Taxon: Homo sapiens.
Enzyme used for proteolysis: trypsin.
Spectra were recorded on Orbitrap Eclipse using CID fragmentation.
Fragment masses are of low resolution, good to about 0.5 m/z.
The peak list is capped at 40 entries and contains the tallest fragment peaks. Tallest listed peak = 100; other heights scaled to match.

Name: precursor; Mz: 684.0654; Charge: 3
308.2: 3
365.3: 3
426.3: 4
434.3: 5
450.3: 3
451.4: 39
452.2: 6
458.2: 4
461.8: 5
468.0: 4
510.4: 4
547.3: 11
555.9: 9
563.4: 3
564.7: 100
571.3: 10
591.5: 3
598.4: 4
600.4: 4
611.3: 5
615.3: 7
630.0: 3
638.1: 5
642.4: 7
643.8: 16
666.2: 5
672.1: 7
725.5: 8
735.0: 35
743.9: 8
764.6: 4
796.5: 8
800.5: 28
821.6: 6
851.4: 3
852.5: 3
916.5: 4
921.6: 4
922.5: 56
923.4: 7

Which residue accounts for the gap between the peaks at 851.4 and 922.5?
For a gap of 71.1, the match is alanine (A), with residue mass 71.0.

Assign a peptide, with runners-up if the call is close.
(tmtpro)-ASMQEAPPLGSLLK(tmtpro) [0.99]

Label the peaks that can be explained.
{"451.4": "y1", "452.2": "y1 isotope", "510.4": "b7²⁺", "547.3": "y2-NH3", "555.9": "y8-H2O²⁺", "564.7": "y8²⁺ or y2", "600.4": "y9²⁺", "643.8": "b10²⁺", "735.0": "b12-H2O²⁺", "743.9": "b12²⁺", "764.6": "y4", "800.5": "b13²⁺", "821.6": "y5", "851.4": "b5", "922.5": "b6", "923.4": "b6 isotope"}

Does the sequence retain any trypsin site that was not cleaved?
The peptide contains none.

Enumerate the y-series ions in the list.
y1, y4, y5 and y9.